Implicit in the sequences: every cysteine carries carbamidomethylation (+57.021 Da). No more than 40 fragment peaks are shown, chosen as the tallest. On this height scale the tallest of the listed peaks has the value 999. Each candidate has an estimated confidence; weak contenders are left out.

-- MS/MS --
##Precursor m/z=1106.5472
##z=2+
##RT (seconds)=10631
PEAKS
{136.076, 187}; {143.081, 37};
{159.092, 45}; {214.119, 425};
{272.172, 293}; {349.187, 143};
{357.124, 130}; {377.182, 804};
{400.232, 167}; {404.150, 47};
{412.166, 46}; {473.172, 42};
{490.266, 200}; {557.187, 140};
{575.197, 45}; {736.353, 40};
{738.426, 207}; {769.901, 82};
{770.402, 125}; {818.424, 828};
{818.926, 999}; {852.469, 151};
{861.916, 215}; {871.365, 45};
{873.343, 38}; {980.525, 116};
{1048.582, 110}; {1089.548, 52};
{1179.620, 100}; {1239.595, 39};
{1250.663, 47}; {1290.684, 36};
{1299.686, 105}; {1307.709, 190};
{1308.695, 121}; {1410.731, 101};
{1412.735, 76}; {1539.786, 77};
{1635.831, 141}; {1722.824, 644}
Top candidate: (carb)-VAYIPDEMAAQQNPLQQPR [confident, 99%]
Modified residues: carbamylation on the N-terminus; Monoisotopic mass: 2211.0743 Da; Error: +2.5 ppm; Backbone bonds with an ion: 11 of 18; Protein's organism: Homo sapiens; Order taken from the database: P5-M8, A10-Q11, P14-Q16, P18-R19
Fragment annotation:
136.076: immonium Y
143.081: b1
214.119: b2
272.172: y2
349.187: a3
377.182: b3
400.232: y3
473.172: internal-PDEM
490.266: b4
738.426: y6
852.469: y7
861.916: y15^2
980.525: y8
1179.620: y10
1250.663: y11
1722.824: y15

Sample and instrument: The biological material was derived from Homo sapiens. Recorded for this sample: material: cells; strain: 143B.TK- and its rho0 derivative (mixed); method: SILAC labelling, Q Exactive; silac mix: rho0 cells versus parental 143B.TK- cells. Protease used: trypsin. Method used for fragmentation: HCD.